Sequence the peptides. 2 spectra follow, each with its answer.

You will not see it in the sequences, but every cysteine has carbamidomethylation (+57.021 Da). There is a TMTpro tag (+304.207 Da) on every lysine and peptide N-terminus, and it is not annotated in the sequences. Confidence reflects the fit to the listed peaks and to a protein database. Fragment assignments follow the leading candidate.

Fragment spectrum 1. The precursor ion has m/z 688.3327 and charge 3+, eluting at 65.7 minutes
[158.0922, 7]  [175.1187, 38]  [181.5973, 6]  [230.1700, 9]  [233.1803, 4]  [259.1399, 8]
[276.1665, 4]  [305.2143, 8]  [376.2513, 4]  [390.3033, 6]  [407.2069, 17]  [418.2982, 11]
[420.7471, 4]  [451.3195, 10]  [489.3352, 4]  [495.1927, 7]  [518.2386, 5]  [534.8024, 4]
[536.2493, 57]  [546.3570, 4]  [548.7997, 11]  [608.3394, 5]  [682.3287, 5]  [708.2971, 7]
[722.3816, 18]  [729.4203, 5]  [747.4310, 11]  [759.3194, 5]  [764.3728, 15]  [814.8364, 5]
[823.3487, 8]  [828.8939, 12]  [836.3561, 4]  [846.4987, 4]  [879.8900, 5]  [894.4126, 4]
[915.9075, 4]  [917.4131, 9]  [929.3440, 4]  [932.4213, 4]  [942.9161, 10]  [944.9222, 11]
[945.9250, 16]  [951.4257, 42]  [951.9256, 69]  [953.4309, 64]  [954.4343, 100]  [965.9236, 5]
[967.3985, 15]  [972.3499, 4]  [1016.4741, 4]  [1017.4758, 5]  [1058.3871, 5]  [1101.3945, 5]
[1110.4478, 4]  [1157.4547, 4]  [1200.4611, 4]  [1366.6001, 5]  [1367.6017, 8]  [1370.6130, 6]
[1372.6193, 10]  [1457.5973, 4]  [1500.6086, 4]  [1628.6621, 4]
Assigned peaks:
536.25  y4
175.12  y1
407.21  y3
967.40  y8
747.43  b5
418.30  b1
305.21  cleaved tag
259.14  y2-NH3
823.35  y15(2+)
708.30  y6
158.09  y1-NH3
390.30  a1
759.32  y14(2+)
682.33  precursor-H2O(3+)
814.84  y15-NH3(2+)
518.24  y4-H2O
1101.39  y9-NH3
729.42  b5-H2O
846.50  b6
276.17  y2
1200.46  y10-NH3
836.36  y7
1628.66  y15-NH3
546.36  b2
1500.61  y14-NH3
Candidate: IQGGSVVEMQGDEMTR plus a sodium ion in place of a proton (+21.982 Da), site not determined (0.90)

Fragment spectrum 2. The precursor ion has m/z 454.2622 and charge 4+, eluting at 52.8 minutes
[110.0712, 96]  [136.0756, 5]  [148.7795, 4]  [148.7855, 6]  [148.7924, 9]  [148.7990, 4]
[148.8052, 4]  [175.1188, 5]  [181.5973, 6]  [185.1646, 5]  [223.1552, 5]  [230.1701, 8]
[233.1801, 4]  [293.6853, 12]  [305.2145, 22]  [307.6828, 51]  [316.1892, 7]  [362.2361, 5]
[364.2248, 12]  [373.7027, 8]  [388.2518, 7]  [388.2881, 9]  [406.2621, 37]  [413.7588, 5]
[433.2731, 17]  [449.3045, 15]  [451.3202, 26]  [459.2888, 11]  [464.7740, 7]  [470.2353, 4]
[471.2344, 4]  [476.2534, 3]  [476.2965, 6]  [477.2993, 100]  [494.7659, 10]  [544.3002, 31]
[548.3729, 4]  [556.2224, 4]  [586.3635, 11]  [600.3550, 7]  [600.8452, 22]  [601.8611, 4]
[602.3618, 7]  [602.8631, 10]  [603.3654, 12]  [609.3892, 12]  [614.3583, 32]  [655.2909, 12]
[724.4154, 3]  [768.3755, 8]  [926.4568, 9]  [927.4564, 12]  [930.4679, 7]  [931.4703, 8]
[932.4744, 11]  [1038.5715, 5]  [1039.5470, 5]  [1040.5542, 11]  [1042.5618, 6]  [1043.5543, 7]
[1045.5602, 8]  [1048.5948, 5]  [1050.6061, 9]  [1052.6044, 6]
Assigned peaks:
477.30  b2
110.07  immonium H
307.68  b3(2+)
406.26  b1
614.36  b3
544.30  y7(2+)
451.32  y1
600.85  y8(2+)
305.21  cleaved tag
449.30  a2
364.22  b4(2+)
609.39  y3
586.36  a3
459.29  b2-H2O
494.77  y6(2+)
413.76  b5(2+)
724.42  y4
Candidate: TAHIVLEDGTK with a sodium ion in place of a proton (+21.982 Da) (unlocalised) (0.90)

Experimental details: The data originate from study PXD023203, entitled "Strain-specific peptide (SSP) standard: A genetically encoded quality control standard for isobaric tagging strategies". Taxon: Mus musculus. A TMTpro 16-plex reference sample built from liver proteomes of eight genetically divergent mouse strains serves as a standard to measure reporter-ion interference, using peptides carrying strain-specific missense variants. The same mixed standard was injected in triplicate with three acquisition methods (high-resolution MS2, SPS-MS3, real-time-search MS3), each with and without FAIMS ion mobility. enzyme=trypsin. Spectra from Orbitrap Eclipse, fragmentation method HCD.